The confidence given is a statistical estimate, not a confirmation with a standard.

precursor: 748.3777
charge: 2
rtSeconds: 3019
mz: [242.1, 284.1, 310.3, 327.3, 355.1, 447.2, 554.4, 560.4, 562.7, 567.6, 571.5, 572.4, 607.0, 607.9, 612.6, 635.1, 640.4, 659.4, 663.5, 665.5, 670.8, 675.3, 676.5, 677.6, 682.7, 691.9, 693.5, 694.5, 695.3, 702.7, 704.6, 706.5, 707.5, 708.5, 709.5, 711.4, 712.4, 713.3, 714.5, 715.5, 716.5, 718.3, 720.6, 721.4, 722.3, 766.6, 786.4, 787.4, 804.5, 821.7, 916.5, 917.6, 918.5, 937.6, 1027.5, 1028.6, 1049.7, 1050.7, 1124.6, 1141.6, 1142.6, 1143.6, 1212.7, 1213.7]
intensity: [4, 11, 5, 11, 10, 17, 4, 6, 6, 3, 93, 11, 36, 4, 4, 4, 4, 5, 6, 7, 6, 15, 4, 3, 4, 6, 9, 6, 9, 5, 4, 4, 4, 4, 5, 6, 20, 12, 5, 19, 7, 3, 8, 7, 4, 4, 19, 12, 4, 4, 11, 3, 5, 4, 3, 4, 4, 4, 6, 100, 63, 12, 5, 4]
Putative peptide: LGLAPQIQDLY[Phospho]GK [99%]
Molecular formula: C65H107N16O22P; Monoisotopic mass: 1494.7483 Da; Intensity explained: 66%; Bond coverage: 9 of 12; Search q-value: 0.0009; Neutral mass: 1494.741 Da
Annotation: 284.1 -> b3 | 327.3 -> a4 | 355.1 -> b4 | 447.2 -> y3 | 560.4 -> y4 | 571.5 -> y9^2 | 607.0 -> y10^2 | 663.5 -> y11^2 | 675.3 -> y5 | 691.9 -> y12^2 | 693.5 -> b7 | 786.4 -> y6-NH3 | 787.4 -> y6-NH3+i | 804.5 -> b8-NH3 | 916.5 -> y7 | 917.6 -> y7+i | 918.5 -> b9-H2O | 1027.5 -> y8-NH3 | 1049.7 -> b10 | 1124.6 -> y9-NH3 | 1141.6 -> y9 | 1142.6 -> y9+i | 1212.7 -> y10 | 1213.7 -> y10+i

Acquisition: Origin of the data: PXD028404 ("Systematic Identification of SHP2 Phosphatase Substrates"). Derived from Homo sapiens. The study identifies direct substrates of the tyrosine phosphatase SHP2 (PTPN11) by combining three phosphoproteomic experiments in SHP2-knockout HEK293 cells re-expressing wild-type or substrate-trapping (C459S/D425A) SHP2 after EGF stimulation. The experiments are pull-down of the trapping mutant complex, global phosphotyrosine profiling, and an in vitro dephosphorylation assay of vanadate-released trapped substrates. DOK1 pull-downs were used for validation. Sample details: strain: HEK293 SHP2 knockout; material: cells; genotype: SHP2 C459S/D425A substrate-trapping mutant; treatment: EGF; extract: global, PT66 phosphotyrosine antibody and PolyMAC enrichment. Proteins were cut into peptides with trypsin. How were the spectra acquired? On LTQ Orbitrap Velos, using CID. Fragments were measured at unit resolution, so match them within 0.5 m/z.